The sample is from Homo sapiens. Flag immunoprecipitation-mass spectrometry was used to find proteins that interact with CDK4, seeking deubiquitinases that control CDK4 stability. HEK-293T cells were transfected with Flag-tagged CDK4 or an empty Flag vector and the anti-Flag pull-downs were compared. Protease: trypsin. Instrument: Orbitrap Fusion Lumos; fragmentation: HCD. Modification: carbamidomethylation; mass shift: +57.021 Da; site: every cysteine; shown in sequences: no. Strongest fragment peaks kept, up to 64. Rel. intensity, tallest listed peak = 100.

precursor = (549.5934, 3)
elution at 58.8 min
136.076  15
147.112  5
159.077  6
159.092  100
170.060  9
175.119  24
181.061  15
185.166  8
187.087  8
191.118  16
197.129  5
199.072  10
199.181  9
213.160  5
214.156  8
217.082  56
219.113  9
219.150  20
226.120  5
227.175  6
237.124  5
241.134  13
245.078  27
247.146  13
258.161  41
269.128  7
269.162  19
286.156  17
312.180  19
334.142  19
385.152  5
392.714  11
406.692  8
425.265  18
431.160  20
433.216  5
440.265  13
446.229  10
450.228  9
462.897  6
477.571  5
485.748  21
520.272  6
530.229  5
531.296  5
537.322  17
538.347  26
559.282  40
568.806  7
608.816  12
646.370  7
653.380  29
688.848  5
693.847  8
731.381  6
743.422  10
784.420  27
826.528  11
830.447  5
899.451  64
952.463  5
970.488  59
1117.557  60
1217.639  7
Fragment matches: 159.092 -> imm. W, 175.119 -> y1, 191.118 -> internal FA-CO, 217.082 -> a2, 219.113 -> internal FA, 219.150 -> internal VF-CO, 245.078 -> b2, 247.146 -> internal VF, 258.161 -> internal WV-CO, 286.156 -> internal WV, 312.180 -> y2, 334.142 -> internal FAD, 392.714 -> y6++, 425.265 -> y3, 431.160 -> b3, 450.228 -> y7++, 485.748 -> y8++, 530.229 -> b4, 538.347 -> y4, 559.282 -> y9++, 608.816 -> y10++, 653.380 -> y5, 784.420 -> y6, 899.451 -> y7, 970.488 -> y8, 1117.557 -> y9
Plausible peptides: {"DEWVFADMDLLHR": 0.99}
Modifications: none | Chemical formula: C74H107N19O22S | Theoretical neutral mass: 1645.7559 Da | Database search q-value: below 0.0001 | Organism: Homo sapiens | Observed mass: 1645.758 Da | Residues whose order the peaks leave open: D1-E2